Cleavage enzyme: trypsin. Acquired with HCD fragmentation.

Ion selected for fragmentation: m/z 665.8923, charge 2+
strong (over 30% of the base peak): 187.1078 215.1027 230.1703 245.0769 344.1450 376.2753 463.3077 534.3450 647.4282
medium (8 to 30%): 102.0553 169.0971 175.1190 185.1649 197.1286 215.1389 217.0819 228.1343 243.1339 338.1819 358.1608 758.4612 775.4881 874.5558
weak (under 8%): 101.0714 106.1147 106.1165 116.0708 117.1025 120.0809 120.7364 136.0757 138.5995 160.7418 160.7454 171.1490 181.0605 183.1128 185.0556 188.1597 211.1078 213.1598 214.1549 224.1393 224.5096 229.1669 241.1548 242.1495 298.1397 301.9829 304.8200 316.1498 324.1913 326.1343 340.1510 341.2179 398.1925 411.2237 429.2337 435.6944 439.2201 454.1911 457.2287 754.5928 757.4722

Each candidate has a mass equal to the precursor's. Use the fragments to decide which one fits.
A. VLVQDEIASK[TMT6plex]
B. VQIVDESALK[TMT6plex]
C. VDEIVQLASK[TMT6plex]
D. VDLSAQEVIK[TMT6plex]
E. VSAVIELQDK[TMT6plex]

C, which is VDEIVQLASK[TMT6plex]. How many b and y ions does each candidate match? 5 for A, 4 for B, 9 for C, 2 for D and 2 for E.

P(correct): 99%
What each peak is: y1 = 376.2753; y2 = 463.3077; y3 = 534.3450; y4 = 647.4282; y5 = 775.4881; y6 = 874.5558; b2 = 215.1027; b3 = 344.1450; b4 = 457.2287; y5-H2O = 757.4722; y5-NH3 = 758.4612; b3-H2O = 326.1343; b4-H2O = 439.2201; a2 = 187.1078; a3 = 316.1498; a4 = 429.2337; internal-IV-CO = 185.1649; internal-IV = 213.1598; internal-QL-CO = 214.1549; internal-EI-CO = 215.1389; internal-DE-CO = 217.0819; internal-VQ = 228.1343; internal-QL = 242.1495; internal-EI = 243.1339; internal-DE = 245.0769; internal-DEI-H2O = 340.1510; internal-IVQ = 341.2179; internal-DEI = 358.1608; Q immonium = 101.0714; E immonium = 102.0553; intact tag = 230.1703